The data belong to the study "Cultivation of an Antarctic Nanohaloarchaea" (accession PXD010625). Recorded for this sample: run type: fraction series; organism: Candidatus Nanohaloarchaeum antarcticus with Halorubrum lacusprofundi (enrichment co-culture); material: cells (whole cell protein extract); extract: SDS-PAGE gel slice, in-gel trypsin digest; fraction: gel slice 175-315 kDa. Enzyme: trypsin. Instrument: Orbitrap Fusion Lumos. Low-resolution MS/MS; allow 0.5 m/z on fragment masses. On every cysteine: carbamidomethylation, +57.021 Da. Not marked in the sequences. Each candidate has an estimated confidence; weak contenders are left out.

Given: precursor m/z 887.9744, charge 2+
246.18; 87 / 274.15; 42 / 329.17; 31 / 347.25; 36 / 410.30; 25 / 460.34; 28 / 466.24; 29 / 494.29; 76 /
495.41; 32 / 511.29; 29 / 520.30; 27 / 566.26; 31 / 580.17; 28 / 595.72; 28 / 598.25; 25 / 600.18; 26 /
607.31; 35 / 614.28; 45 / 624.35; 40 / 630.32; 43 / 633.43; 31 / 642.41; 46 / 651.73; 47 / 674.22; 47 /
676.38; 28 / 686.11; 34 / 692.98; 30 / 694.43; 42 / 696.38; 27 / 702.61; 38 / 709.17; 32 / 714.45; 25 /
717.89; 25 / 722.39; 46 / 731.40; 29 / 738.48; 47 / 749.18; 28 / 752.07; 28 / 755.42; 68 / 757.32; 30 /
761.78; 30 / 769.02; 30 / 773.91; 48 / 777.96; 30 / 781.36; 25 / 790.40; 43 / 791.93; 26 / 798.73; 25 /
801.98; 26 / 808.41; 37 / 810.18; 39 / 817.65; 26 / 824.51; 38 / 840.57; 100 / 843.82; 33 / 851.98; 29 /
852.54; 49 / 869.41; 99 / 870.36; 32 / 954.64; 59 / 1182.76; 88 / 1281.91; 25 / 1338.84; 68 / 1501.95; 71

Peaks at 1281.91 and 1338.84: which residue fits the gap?
A gap of 56.93 fits glycine (G), residue mass 57.02.

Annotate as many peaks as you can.
460.34	y4
630.32	y6 +AV
840.57	y8 +PL
954.64	y9 +N
1182.76	y11 +DL
1281.91	y12 +V
1338.84	y13 +G
1501.95	y14 +Y
274.15	b2 +CI
494.29	b4 +YG
246.18	a2
466.24	a4
495.41	b4 13C

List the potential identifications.
CIYGVDLNPLAVELAK
Certainty: near certain

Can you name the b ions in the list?
b2 and b4.

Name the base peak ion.
m/z 840.57 is identified as y8, representing the last 8 residues (PLAVELAK), charge 1+.